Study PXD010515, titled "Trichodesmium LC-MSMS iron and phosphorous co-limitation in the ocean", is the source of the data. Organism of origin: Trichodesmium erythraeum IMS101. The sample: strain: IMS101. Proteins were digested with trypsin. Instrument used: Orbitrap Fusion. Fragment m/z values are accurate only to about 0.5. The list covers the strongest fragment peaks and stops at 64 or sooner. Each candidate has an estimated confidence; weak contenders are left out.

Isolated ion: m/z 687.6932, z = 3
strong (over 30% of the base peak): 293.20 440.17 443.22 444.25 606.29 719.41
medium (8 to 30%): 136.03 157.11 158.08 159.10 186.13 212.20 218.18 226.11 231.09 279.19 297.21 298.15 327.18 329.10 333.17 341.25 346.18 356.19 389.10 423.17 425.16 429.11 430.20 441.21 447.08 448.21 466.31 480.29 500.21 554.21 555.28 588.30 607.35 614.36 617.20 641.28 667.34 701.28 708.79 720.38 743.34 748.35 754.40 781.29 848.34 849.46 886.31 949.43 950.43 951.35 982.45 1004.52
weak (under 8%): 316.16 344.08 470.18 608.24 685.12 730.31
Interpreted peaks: 136.03 immonium Y; 158.08 a2; 186.13 b2; 218.18 y2; 316.16 b3-NH3; 329.10 y3-NH3; 333.17 b3; 346.18 y3; 429.11 b4-H2O; 443.22 y4; 444.25 y4 13C; 447.08 b4; 500.21 b9(2+); 588.30 y10(2+) or y5-H2O; 606.29 y5; 719.41 y6; 720.38 y6 13C; 743.34 a7; 848.34 y7; 886.31 b8; 949.43 y8
Peptide candidates:
  NAFNPNLDLLTEIYPQAK [almost certain, 99%]
Mods: none | Molecular formula: C94H145N23O29 | Calculated monoisotopic mass: 2060.0579 Da | Mass error: -0.0 ppm | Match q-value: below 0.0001 | Organism: Trichodesmium erythraeum | Residues whose order the peaks leave open: N1-A2, P5-D8, A17-K18